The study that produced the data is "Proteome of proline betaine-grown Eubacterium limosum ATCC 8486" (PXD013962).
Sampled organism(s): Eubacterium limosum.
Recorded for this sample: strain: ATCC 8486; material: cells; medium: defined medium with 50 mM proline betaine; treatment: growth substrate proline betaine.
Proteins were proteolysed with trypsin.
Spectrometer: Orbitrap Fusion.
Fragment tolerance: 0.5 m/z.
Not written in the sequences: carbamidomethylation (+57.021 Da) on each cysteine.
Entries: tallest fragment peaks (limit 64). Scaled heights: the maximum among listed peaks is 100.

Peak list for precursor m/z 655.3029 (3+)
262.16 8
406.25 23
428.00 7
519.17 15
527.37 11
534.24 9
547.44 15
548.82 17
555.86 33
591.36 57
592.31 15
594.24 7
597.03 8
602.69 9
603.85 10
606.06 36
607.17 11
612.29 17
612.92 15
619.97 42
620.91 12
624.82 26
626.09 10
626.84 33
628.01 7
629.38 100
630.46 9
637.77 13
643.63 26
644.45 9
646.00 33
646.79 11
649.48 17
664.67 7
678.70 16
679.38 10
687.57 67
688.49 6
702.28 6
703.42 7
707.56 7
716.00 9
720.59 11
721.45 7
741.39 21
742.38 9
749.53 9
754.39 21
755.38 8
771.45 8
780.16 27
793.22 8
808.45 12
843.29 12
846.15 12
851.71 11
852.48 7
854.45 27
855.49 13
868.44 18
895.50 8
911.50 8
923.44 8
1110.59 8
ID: DNHGGFIIGGQNYGQGSSR 0.99
Mods: none | Elemental formula: C82H122N28O29 | Mass error: -3.2 ppm | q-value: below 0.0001 | Neutral mass: 1962.887 Da
Interpreted peaks:
262.16 8 y2
406.25 23 y4
428.00 7 b8++
519.17 15 ?
527.37 11 y10++
534.24 9 y5
547.44 15 ?
548.82 17 b11++
555.86 33 y11++
591.36 57 y6
592.31 15 y6 13C
594.24 7 ?
597.03 8 b12-H2O++
602.69 9 ?
603.85 10 ?
606.06 36 b12++
607.17 11 ?
612.29 17 y12++
612.92 15 ?
619.97 42 ?
620.91 12 ?
624.82 26 ?
626.09 10 ?
626.84 33 ?
628.01 7 ?
629.38 100 ?
630.46 9 ?
637.77 13 ?
643.63 26 ?
644.45 9 ?
646.00 33 ?
646.79 11 ?
649.48 17 p-H2O+++
664.67 7 ?
678.70 16 ?
679.38 10 ?
687.57 67 b13++
688.49 6 ?
702.28 6 ?
703.42 7 ?
707.56 7 ?
716.00 9 b14++
720.59 11 ?
721.45 7 ?
741.39 21 b7
742.38 9 ?
749.53 9 ?
754.39 21 y7
755.38 8 y7 13C
771.45 8 ?
780.16 27 b15++
793.22 8 ?
808.45 12 b16++
843.29 12 ?
846.15 12 ?
851.71 11 ?
852.48 7 ?
854.45 27 b8
855.49 13 b8 13C
868.44 18 y8
895.50 8 b18++
911.50 8 b9
923.44 8 ?
1110.59 8 y11